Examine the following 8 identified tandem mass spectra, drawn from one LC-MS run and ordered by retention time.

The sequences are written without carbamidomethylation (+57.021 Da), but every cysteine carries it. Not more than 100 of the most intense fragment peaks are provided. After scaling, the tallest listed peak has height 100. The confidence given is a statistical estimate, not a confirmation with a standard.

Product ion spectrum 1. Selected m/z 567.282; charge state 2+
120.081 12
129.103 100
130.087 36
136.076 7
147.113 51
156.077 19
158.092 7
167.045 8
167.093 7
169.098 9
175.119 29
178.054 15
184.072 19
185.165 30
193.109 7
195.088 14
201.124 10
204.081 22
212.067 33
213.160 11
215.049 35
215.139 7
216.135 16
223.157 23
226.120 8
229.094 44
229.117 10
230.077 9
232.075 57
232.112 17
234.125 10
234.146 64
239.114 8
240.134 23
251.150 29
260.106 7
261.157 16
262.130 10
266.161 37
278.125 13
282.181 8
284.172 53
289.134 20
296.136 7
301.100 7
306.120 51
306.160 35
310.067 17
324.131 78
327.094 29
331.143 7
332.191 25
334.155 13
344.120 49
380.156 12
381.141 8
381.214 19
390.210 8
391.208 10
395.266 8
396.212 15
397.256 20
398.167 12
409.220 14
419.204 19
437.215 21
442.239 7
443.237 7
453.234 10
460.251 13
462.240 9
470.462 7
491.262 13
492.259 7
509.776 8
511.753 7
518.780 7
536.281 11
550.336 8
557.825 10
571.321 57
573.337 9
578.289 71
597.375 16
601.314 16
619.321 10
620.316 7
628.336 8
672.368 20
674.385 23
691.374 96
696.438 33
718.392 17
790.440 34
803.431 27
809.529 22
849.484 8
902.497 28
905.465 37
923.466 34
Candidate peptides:
1) NNDVLSTTNR | almost certain
PTMs: none | Matched intensity: 21%
Peaks accounted for: 158.092 -> y1-NH3, 175.119 -> y1, 212.067 -> b2-NH3, 229.094 -> b2, 327.094 -> b3-NH3, 344.120 -> b3, 390.210 -> y3, 453.234 -> y8++, 491.262 -> y4, 578.289 -> y5, 691.374 -> y6, 790.440 -> y7, 905.465 -> y8

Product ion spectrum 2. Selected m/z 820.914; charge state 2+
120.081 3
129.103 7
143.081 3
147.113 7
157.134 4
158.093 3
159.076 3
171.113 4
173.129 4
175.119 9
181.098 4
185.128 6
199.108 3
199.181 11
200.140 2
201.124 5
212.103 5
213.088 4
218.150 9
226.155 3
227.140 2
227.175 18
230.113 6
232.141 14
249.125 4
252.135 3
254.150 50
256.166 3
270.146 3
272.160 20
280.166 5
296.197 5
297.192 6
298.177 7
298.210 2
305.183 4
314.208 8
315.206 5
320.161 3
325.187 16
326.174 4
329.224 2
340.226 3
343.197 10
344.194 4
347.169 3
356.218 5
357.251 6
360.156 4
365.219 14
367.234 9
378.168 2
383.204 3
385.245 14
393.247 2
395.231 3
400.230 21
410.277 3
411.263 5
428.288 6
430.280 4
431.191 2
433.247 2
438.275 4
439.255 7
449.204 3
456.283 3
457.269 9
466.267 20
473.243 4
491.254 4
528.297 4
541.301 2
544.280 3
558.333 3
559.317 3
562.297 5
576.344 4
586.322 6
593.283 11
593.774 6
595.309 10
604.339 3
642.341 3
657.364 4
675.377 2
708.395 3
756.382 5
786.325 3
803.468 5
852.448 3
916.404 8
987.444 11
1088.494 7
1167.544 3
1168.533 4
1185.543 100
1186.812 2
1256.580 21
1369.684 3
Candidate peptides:
1) ASLLAPTACNNQPQR | almost certain
PTMs: only the fixed ones | Matched intensity: 58%
Peaks accounted for: 157.134 -> internal LA-CO, 158.093 -> y1-NH3, 159.076 -> b2, 171.113 -> internal PT-CO, 173.129 -> internal SL-CO, 175.119 -> y1, 181.098 -> internal PT-H2O, 185.128 -> internal LA, 199.108 -> internal PT, 199.181 -> internal LL-CO, 201.124 -> internal SL, 227.175 -> internal LL, 252.135 -> internal APT-H2O, 254.150 -> b3-H2O, 270.146 -> internal APT, 272.160 -> b3, 296.197 -> internal SLL-H2O, 298.210 -> internal LLA, 314.208 -> internal SLL, 357.251 -> a4, 367.234 -> b4-H2O, 383.204 -> y3-NH3, 385.245 -> b4, 400.230 -> y3, 428.288 -> a5, 438.275 -> b5-H2O, 456.283 -> b5, 528.297 -> y4, 593.283 -> y10++, 642.341 -> y5, 756.382 -> y6, 916.404 -> y7, 987.444 -> y8, 1088.494 -> y9, 1167.544 -> y10-H2O, 1168.533 -> y10-NH3, 1185.543 -> y10, 1256.580 -> y11, 1369.684 -> y12

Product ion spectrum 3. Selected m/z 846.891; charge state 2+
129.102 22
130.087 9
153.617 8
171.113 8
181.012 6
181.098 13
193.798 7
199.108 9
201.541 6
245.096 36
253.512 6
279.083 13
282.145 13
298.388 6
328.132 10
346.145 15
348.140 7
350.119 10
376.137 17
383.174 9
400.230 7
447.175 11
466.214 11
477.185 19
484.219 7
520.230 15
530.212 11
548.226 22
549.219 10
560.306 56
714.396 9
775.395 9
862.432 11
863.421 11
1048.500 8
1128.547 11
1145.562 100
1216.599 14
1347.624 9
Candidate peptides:
1) TPM[Oxidation]MAPWSTNPNTTK | almost certain
PTMs: oxidation on M3 | Matched intensity: 81%
Peaks accounted for: 129.102 -> y1-H2O, 130.087 -> y1-NH3, 171.113 -> a2, 181.098 -> b2-H2O, 199.108 -> b2, 245.096 -> internal PM[Oxidation], 279.083 -> internal M[Oxidation]M, 282.145 -> b3-CH4SO, 328.132 -> b3-H2O, 346.145 -> b3, 350.119 -> internal M[Oxidation]MA, 376.137 -> internal PM[Oxidation]M, 447.175 -> internal PM[Oxidation]MA, 477.185 -> b4, 520.230 -> a5, 530.212 -> b5-H2O, 548.226 -> b5, 560.306 -> y5, 775.395 -> y7, 862.432 -> y8, 1048.500 -> y9, 1128.547 -> y10-NH3, 1145.562 -> y10, 1216.599 -> y11, 1347.624 -> y12

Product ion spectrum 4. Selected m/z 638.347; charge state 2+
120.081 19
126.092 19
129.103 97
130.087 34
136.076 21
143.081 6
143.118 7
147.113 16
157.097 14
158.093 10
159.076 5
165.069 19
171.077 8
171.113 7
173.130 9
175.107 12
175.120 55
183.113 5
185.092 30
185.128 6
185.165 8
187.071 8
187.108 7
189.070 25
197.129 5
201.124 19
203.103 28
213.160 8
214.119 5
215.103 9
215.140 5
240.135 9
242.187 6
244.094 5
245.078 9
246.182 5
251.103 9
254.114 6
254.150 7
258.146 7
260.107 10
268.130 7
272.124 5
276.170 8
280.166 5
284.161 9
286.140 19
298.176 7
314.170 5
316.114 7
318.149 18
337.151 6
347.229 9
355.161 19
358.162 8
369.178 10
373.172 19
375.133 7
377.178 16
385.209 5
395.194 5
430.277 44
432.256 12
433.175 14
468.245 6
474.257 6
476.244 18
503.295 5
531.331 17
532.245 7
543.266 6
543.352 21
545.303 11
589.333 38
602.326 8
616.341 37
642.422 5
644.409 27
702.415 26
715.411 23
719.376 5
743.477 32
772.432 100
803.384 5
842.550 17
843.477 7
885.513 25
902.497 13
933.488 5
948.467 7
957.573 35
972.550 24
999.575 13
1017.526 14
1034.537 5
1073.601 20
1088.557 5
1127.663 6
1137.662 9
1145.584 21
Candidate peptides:
1) TTTSIGVADALAR | almost certain
PTMs: none | Matched intensity: 32%
Peaks accounted for: 158.093 -> y1-NH3, 175.107 -> a2, 175.120 -> y1, 185.092 -> b2-H2O, 203.103 -> b2, 240.135 -> internal SIG-H2O, 258.146 -> internal SIG, 286.140 -> b3-H2O, 373.172 -> b4-H2O, 430.277 -> y4, 545.303 -> y5, 616.341 -> y6, 715.411 -> y7, 772.432 -> y8, 885.513 -> y9, 972.550 -> y10, 1073.601 -> y11

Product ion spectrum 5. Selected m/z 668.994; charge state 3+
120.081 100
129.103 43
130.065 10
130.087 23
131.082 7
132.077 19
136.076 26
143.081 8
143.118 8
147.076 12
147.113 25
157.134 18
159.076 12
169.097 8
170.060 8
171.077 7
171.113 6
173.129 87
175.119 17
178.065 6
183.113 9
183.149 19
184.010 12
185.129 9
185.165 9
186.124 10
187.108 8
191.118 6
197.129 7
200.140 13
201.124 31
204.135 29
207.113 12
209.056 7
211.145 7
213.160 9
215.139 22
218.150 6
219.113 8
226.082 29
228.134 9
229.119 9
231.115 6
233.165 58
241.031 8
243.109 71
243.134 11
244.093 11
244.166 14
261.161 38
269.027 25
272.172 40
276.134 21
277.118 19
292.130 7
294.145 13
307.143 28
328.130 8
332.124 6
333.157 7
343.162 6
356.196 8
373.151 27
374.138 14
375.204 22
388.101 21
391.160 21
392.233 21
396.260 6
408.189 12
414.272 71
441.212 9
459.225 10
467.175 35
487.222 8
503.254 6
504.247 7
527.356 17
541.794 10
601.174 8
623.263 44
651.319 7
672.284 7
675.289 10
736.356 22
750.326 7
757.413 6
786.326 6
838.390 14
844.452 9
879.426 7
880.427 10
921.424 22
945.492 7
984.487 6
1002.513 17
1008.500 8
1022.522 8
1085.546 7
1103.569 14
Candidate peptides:
1) SLENSGTNVTGTSDDLPIGK | almost certain
PTMs: none | Matched intensity: 25%
Peaks accounted for: 129.103 -> y1-H2O, 130.087 -> y1-NH3, 147.113 -> y1, 173.129 -> a2, 183.113 -> b2-H2O, 186.124 -> y2-H2O, 187.108 -> y2-NH3, 201.124 -> b2, 204.135 -> y2, 396.260 -> y4-H2O, 414.272 -> y4, 527.356 -> y5, 672.284 -> b7-NH3, 757.413 -> y7, 786.326 -> b8-NH3, 945.492 -> y9, 1002.513 -> y10, 1085.546 -> y11-H2O, 1103.569 -> y11

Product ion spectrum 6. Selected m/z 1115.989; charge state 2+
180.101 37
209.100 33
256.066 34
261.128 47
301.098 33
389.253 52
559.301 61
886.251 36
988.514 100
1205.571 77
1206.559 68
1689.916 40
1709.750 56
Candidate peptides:
1) LM[Oxidation]NFGMGCVGCPSAQSETLR | highly likely
PTMs: oxidation on M2 | Matched intensity: 49%
Peaks accounted for: 261.128 -> b2, 389.253 -> y3, 988.514 -> y9, 1205.571 -> y11, 1709.750 -> y16

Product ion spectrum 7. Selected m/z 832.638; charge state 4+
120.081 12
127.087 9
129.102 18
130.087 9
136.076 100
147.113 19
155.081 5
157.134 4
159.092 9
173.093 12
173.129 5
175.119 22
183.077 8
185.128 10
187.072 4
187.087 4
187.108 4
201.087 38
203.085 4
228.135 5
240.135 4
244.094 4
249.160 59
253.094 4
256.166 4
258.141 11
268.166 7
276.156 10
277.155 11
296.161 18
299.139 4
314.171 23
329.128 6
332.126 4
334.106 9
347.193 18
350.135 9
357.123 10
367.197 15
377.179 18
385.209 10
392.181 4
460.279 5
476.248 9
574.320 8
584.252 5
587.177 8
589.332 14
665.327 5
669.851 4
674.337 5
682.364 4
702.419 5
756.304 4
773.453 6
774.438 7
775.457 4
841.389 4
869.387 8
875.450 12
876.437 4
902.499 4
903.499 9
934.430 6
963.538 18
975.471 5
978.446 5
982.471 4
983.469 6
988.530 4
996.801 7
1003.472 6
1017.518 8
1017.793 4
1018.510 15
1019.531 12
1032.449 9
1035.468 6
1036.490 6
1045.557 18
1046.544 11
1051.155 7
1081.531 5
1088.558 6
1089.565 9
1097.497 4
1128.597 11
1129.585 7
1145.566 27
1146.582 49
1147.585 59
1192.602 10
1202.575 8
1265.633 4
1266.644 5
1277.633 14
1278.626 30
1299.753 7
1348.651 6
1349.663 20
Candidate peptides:
1) IYDAM[Oxidation]LHDGLIDSFNNYHM[Oxidation]GITAENIAEK | almost certain
PTMs: oxidation on M5 and oxidation on M19 | Matched intensity: 39%
Peaks accounted for: 120.081 -> F immonium, 129.102 -> y1-H2O, 130.087 -> y1-NH3, 136.076 -> Y immonium, 147.113 -> y1, 249.160 -> a2, 258.141 -> y2-H2O, 276.156 -> y2, 277.155 -> b2, 296.161 -> internal IAE-H2O, 314.171 -> internal IAE, 334.106 -> internal DAM[Oxidation], 347.193 -> y3, 350.135 -> internal YDA, 392.181 -> b3, 460.279 -> y4, 574.320 -> y5, 665.327 -> y12++, 875.450 -> y8, 934.430 -> y16++, 988.530 -> y9, 1003.472 -> y18-CH4SO++, 1017.793 -> y27+++, 1032.449 -> b9, 1035.468 -> y18++, 1045.557 -> y10, 1081.531 -> b10-CH4SO, 1128.597 -> y11-CH4SO, 1192.602 -> y11

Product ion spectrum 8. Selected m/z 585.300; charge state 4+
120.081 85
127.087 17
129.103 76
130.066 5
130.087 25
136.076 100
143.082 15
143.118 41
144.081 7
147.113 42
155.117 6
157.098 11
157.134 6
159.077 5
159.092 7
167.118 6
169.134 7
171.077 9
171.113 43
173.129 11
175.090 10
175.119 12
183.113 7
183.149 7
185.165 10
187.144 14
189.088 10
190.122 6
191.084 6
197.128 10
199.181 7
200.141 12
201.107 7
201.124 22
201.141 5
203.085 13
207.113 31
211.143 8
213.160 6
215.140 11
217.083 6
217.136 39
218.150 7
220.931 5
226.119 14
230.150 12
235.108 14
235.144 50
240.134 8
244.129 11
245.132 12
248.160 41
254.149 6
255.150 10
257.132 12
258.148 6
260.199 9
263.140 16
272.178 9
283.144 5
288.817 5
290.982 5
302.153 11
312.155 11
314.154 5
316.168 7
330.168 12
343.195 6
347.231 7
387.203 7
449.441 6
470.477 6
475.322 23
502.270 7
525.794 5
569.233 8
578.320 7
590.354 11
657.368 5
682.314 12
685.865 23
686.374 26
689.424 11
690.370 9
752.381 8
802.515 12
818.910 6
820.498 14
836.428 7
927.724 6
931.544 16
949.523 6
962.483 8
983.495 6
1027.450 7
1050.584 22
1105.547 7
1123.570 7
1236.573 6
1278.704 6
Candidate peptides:
1) VAMLSFSTMGSASHELVDKVTK | almost certain
PTMs: none | Matched intensity: 39%
Peaks accounted for: 120.081 -> F immonium, 129.103 -> y1-H2O, 130.087 -> y1-NH3, 143.118 -> a2, 147.113 -> y1, 171.113 -> b2, 230.150 -> y2-H2O, 248.160 -> y2, 302.153 -> b3, 316.168 -> internal AML, 347.231 -> y3, 475.322 -> y4, 502.270 -> b5, 525.794 -> y9-H2O++, 578.320 -> y10++, 590.354 -> y5, 657.368 -> y12++, 685.865 -> y13++, 689.424 -> y6, 802.515 -> y7, 836.428 -> y16-H2O++, 931.544 -> y8, 962.483 -> y18++, 1050.584 -> y9-H2O

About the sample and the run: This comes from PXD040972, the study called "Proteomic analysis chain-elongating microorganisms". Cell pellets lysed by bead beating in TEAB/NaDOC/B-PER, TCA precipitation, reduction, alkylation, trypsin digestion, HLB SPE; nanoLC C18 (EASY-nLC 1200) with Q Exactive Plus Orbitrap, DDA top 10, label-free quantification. Experimental condition: organism: Clostridium kluyveri-dominated enrichment culture; material: cell pellet; medium: mineral medium. The proteins underwent trypsin digestion. Ions fragmented via HCD.